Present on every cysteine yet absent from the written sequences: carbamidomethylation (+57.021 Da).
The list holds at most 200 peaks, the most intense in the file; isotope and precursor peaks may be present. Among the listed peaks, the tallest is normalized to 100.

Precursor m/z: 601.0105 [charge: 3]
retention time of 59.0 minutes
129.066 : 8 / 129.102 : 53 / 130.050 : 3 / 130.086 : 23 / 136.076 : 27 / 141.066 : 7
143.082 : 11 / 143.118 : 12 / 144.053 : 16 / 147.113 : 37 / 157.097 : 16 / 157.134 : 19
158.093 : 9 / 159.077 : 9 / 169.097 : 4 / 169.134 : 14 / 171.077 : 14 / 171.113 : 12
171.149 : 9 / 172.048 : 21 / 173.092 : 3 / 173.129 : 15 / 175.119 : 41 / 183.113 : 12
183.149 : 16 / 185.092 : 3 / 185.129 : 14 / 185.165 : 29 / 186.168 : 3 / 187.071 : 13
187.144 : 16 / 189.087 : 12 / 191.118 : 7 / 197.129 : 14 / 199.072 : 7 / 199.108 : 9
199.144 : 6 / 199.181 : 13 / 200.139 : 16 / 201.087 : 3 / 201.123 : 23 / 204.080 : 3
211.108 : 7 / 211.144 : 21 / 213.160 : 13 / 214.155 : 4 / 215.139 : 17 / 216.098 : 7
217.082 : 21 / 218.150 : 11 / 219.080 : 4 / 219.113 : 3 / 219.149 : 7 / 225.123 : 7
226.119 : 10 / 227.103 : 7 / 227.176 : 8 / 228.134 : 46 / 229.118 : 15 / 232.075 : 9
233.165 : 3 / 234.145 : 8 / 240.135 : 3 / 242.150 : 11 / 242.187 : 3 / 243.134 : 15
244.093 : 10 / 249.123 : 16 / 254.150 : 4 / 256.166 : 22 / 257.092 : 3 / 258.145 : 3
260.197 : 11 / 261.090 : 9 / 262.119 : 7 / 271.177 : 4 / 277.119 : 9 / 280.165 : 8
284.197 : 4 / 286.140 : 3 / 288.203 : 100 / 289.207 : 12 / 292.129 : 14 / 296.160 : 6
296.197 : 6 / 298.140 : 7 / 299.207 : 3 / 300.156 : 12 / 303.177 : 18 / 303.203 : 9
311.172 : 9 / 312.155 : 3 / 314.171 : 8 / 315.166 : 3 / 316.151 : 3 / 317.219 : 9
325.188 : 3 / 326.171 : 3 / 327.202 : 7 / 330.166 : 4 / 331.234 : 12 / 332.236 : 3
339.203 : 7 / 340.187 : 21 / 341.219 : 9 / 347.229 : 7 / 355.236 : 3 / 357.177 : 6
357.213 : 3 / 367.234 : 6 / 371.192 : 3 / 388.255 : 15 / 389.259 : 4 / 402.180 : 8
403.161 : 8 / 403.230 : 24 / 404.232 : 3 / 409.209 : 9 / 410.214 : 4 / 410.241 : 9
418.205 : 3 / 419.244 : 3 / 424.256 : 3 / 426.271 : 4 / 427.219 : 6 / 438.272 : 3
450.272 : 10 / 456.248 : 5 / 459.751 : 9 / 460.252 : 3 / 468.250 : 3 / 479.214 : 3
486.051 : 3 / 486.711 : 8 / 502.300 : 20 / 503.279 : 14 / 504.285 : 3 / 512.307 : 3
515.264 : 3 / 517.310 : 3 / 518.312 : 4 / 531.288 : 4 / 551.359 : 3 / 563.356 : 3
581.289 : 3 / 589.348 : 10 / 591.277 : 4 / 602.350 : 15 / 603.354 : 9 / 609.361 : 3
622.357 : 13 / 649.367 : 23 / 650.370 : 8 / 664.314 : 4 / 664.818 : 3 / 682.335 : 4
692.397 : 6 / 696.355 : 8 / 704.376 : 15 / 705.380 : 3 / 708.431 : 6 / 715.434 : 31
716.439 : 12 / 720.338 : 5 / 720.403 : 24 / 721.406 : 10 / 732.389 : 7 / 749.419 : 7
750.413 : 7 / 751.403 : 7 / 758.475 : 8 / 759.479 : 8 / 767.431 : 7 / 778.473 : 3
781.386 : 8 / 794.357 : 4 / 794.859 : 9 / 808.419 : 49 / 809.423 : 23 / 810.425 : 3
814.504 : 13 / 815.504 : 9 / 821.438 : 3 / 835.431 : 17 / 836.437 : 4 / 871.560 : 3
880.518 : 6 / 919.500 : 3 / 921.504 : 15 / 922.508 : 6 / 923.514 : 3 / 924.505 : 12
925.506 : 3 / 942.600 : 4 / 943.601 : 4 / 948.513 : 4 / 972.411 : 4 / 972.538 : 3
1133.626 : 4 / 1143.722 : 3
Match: LNIPLESLIGEYQLAK
Reliability: near certain
Theoretical neutral mass: 1800.0033 Da; Error: +3.5 ppm; Share of listed intensity explained: 21%; Bonds covered: 12 of 15; Species: Aliivibrio salmonicida; Measured neutral mass: 1800.010 Da; Order not fixed by the main ion series: L1-N2, E6-S7, Y12-Q13
Marked peaks: y1-18 (129.102); y1-17 (130.086); imm. Y (136.076); y1 (147.113); a2 (200.139); y2-17 (201.123); b2-17 (211.108); y2 (218.150); b2 (228.134); y3 (331.234); y3 13C (332.236); b3 (341.219); b4 (438.272); b5 (551.359); y5 (622.357); b7-18 (749.419); y6 (751.403); b7 (767.431); y7 (808.419); y7 13C (809.423); y7 13C2 (810.425); b8 (880.518); y8 (921.504); y8 13C (922.508); y8 13C2 (923.514)
Probably co-isolated: ACIGIITNPVNTTVAIAAEVLKK, charge 4, m/z 599.85; its peaks: b2 (232.075); b4 (402.180); b5 (515.264); y7 (758.475); y8 (871.560); y9 (942.600)

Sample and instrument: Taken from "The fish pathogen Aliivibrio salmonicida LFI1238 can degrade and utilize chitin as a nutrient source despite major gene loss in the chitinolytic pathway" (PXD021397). Sample species: Aliivibrio salmonicida LFI1238. Conditions of this sample: strain: LFI1238; medium: minimal medium with 1% beta-chitin as sole carbon source; time: mid-exponential phase. Digestion of the proteins employed trypsin. How were the spectra acquired? On Q Exactive, using HCD.